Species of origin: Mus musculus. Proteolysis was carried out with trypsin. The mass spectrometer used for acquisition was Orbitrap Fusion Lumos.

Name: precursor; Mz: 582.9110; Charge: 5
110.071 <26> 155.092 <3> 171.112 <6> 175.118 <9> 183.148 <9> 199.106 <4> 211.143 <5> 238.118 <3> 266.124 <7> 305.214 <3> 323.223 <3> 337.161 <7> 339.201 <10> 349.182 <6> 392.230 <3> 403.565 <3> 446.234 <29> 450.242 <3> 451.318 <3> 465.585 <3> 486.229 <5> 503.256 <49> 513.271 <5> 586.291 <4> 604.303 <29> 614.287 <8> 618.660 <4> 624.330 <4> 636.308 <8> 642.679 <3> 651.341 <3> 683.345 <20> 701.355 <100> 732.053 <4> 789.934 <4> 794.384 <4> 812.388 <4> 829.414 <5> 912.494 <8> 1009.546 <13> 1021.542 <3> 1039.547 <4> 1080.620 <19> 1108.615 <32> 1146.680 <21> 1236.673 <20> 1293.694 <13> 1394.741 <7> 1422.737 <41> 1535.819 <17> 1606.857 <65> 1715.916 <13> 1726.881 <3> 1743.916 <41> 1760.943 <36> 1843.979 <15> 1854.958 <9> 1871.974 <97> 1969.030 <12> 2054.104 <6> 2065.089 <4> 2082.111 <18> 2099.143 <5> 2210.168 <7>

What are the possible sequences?
(tmtpro)-QGHREPVQGEIAHQPLQPTGPSSR (confident, 99%)

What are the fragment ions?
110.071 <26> [H immonium] 155.092 <3> [?] 171.112 <6> [PT-CO internal] 175.118 <9> [y_1] 183.148 <9> [PL-CO internal] 199.106 <4> [PT internal] 211.143 <5> [PL internal] 238.118 <3> [?] 266.124 <7> [HQ internal] 305.214 <3> [tag ion] 323.223 <3> [?] 337.161 <7> [AHQ internal] 339.201 <10> [QPL internal] 349.182 <6> [y_3] 392.230 <3> [b_4^2] 403.565 <3> [?] 446.234 <29> [y_4] 450.242 <3> [IAHQ internal] 451.318 <3> [?] 465.585 <3> [?] 486.229 <5> [y_5-NH3] 503.256 <49> [y_5] 513.271 <5> [?] 586.291 <4> [y_6-H2O] 604.303 <29> [y_6] 614.287 <8> [?] 618.660 <4> [?] 624.330 <4> [PVQGEI internal] 636.308 <8> [?] 642.679 <3> [?] 651.341 <3> [?] 683.345 <20> [y_7-H2O] 701.355 <100> [y_7] 732.053 <4> [?] 789.934 <4> [?] 794.384 <4> [?] 812.388 <4> [y_8-NH3] 829.414 <5> [y_8] 912.494 <8> [b_5] 1009.546 <13> [b_6] 1021.542 <3> [y_10-H2O] 1039.547 <4> [y_10] 1080.620 <19> [a_7] 1108.615 <32> [b_7] 1146.680 <21> [?] 1236.673 <20> [b_8] 1293.694 <13> [b_9] 1394.741 <7> [a_10] 1422.737 <41> [b_10] 1535.819 <17> [b_11] 1606.857 <65> [b_12] 1715.916 <13> [a_13] 1726.881 <3> [b_13-NH3] 1743.916 <41> [b_13] 1760.943 <36> [?] 1843.979 <15> [a_14] 1854.958 <9> [b_14-NH3] 1871.974 <97> [b_14] 1969.030 <12> [b_15] 2054.104 <6> [a_16] 2065.089 <4> [b_16-NH3] 2082.111 <18> [b_16] 2099.143 <5> [?] 2210.168 <7> [b_17]

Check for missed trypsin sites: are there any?
Cleavage was missed after R4, for a total of 1.

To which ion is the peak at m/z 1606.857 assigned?
m/z: 1606.857 | Ion: b_12 | Description: the first 12 residues (QGHREPVQGEIA), charge 1+

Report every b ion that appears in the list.
b4, b5, b6, b7, b8, b9, b10, b11, b12, b13, b14, b15, b16 and b17.